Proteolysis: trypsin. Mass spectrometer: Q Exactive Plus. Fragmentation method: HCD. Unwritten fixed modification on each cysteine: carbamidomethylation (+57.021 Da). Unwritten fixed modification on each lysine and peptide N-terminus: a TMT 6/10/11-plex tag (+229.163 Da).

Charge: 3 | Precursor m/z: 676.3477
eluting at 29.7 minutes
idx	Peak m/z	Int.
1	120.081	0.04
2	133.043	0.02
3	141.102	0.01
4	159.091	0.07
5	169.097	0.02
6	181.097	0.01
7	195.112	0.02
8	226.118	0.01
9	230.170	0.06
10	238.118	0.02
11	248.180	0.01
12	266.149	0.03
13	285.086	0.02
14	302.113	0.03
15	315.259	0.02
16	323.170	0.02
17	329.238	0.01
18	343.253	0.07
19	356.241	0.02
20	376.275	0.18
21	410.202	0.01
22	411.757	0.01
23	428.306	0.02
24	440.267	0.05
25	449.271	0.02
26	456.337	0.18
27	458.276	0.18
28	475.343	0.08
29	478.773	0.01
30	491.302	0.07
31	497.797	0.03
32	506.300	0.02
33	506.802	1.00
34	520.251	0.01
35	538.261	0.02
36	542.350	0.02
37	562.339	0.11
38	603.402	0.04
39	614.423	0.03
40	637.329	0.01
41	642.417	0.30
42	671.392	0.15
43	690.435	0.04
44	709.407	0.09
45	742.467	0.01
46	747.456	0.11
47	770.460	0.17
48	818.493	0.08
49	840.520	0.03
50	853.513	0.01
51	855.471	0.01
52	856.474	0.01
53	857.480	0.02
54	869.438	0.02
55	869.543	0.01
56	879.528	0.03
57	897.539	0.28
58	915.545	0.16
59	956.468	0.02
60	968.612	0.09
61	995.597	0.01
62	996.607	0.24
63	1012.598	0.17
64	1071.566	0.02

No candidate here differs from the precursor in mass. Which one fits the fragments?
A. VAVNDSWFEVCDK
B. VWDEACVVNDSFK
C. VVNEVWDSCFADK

Pick C, VVNEVWDSCFADK. Matching the b and y ions to the spectrum gives 3 for A, 2 for B and 12 for C.

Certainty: 99%
Labelled peaks: 376.275 = y1, 491.302 = y2, 562.339 = y3, 709.407 = y4, 869.438 = y5, 956.468 = y6, 329.238 = b1, 428.306 = b2, 542.350 = b3, 671.392 = b4, 770.460 = b5, 1071.566 = b7, 742.467 = a5, 120.081 = immonium F, 133.043 = immonium C(cam), 159.091 = immonium W, 230.170 = whole tag